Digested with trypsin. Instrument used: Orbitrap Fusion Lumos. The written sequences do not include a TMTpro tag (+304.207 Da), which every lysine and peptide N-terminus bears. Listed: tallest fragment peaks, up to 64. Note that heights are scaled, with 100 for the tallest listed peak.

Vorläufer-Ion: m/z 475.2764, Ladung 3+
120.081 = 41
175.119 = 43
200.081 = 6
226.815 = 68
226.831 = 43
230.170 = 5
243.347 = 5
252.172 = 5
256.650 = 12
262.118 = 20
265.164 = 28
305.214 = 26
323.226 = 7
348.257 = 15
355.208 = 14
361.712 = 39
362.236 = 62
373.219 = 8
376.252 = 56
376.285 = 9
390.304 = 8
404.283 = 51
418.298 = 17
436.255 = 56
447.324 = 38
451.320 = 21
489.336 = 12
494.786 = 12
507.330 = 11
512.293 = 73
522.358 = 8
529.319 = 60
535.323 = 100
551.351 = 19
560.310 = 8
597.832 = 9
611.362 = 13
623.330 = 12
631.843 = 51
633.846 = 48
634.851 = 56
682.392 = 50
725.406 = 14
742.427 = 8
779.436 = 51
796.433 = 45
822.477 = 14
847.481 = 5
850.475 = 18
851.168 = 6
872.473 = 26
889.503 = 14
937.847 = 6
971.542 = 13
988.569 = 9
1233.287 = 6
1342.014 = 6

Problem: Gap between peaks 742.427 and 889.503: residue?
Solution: The distance between the peaks is 147.076, which fits the residue mass of phenylalanine (F), 147.068.

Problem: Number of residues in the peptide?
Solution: Peptide length = 9 residues.

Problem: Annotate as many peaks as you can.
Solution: [(120.08, "F immonium"), (175.12, "y1"), (256.65, "y4-NH3++"), (262.12, "int(FN)"), (265.16, "y4++"), (305.21, "whole tag"), (355.21, "int(PTR)"), (436.26, "b1"), (494.79, "y8++"), (507.33, "a2"), (512.29, "y4-NH3"), (529.32, "y4"), (535.32, "b2"), (611.36, "y5-NH3"), (682.39, "b3"), (725.41, "y6-NH3"), (742.43, "y6"), (796.43, "b4"), (872.47, "y7-NH3"), (889.50, "y7"), (971.54, "y8-NH3"), (988.57, "y8")]

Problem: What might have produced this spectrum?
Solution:
- MVFNVPTRR - 0.99